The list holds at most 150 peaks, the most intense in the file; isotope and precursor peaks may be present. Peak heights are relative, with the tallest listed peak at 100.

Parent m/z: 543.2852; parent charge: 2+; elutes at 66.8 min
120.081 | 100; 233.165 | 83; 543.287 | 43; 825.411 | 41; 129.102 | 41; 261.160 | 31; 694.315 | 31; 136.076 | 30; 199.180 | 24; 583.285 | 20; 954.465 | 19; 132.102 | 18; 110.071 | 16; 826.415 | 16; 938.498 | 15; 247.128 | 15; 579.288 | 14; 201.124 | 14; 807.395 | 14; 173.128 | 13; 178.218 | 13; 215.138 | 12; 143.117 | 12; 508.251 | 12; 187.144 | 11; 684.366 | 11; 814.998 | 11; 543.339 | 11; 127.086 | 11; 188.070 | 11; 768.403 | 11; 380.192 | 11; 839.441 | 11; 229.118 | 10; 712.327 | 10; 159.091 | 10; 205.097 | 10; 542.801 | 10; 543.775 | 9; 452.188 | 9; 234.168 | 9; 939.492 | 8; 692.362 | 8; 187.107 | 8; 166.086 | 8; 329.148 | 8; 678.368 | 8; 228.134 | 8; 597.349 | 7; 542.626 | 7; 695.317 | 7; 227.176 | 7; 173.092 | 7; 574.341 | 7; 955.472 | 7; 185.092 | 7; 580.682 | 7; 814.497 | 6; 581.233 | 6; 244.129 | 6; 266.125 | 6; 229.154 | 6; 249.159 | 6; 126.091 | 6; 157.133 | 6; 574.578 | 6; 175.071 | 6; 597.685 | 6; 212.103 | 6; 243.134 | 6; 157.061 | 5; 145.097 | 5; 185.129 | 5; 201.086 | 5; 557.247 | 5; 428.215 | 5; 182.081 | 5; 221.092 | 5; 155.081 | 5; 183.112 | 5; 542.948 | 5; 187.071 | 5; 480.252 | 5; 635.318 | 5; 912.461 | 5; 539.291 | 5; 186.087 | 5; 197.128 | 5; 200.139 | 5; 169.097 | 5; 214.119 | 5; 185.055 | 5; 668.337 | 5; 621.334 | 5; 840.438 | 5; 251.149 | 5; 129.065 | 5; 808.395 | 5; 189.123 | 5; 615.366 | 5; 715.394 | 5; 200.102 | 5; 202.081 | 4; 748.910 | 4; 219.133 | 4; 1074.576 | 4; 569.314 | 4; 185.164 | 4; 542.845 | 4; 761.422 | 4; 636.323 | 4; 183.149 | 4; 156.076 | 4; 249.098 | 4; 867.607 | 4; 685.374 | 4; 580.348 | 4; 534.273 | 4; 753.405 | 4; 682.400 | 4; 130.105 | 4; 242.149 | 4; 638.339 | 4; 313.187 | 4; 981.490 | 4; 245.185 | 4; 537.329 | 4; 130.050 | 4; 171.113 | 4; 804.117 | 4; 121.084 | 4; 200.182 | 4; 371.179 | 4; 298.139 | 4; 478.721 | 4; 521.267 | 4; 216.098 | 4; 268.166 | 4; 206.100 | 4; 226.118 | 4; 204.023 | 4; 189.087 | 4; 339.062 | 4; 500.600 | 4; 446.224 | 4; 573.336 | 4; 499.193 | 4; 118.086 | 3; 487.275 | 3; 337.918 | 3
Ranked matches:
1. FLLEHQADI (0.99)
Calculated monoisotopic mass: 1084.5553 Da | Precursor error: +0.5 ppm | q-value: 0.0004 | Source protein: Rabankyrin-5 (ANKFY1, Q9P2R3) | Location: 640-648 | Organism: Homo sapiens | Measured neutral mass: 1084.556 Da | Residues the ladder does not order: none
Explained peaks:
- 110.07: imm. H
- 120.08: imm. F
- 121.08: imm. F M+1
- 132.10: y1
- 187.07: internal AD
- 199.18: internal LL-CO
- 200.10: internal QA
- 200.18: internal LL-CO M+1
- 215.14: internal LE-CO
- 227.18: internal LL
- 229.12: y2-H2O
- 233.17: a2
- 234.17: a2 M+1
- 243.13: internal LE
- 247.13: y2
- 261.16: b2
- 266.13: internal HQ
- 380.19: internal LEH
- 428.22: y4-H2O
- 446.22: y4
- 452.19: internal HQAD
- 508.25: internal LEHQ
- 543.29: precursor^2
- 583.29: y5
- 694.32: y6-H2O
- 695.32: y6-H2O M+1
- 712.33: y6
- 768.40: b6
- 807.40: y7-H2O
- 808.40: y7-H2O M+1
- 825.41: y7
- 826.42: y7 M+1
- 839.44: b7
- 840.44: b7 M+1
- 938.50: y8
- 954.47: b8
- 955.47: b8 M+1

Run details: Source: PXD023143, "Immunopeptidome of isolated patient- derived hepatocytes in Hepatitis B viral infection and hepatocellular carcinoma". The sample material stems from Homo sapiens. Conditions of this sample: extract: HLA-I bound peptides (immunoprecipitation). Proteolytic digestion was not part of the sample preparation. Spectra were acquired by HCD fragmentation; the instrument was Orbitrap Fusion Lumos.